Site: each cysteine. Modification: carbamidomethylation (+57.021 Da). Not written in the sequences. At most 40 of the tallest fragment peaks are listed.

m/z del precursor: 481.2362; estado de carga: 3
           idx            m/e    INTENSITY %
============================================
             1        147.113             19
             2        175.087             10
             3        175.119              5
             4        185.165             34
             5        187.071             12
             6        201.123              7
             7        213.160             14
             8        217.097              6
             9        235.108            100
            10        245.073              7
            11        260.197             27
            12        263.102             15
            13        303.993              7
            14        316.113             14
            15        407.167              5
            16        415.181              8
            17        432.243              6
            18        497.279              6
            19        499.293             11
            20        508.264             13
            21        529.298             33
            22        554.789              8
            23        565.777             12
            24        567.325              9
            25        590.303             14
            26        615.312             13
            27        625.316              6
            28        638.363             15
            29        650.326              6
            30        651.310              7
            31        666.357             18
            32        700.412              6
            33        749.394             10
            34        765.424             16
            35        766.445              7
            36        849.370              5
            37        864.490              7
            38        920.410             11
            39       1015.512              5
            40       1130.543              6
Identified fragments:
147.113 → y1
187.071 → internal AD
235.108 → a2
260.197 → y2
263.102 → b2
316.113 → internal ADE
407.167 → internal HPGD
415.181 → internal ADEV
432.243 → y4
497.279 → y9++
529.298 → y5
554.789 → y10++
590.303 → y11++
666.357 → y6
765.424 → y7
864.490 → y8
Potential peptides:
1. DFADEVVHPGDLK: near certain, 99%
Modifications: none
Theoretical neutral mass: 1440.6885 Da
Precursor mass error: -1.2 ppm
Share of listed intensity explained: 57%
Cleavages seen: 10 of 12
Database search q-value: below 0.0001
Neutral mass: 1440.687 Da

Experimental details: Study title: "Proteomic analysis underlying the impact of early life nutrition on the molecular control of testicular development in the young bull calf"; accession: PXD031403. The sample under study is from Bos taurus. Digestion was done with trypsin. Spectra from Q Exactive, fragmentation method HCD.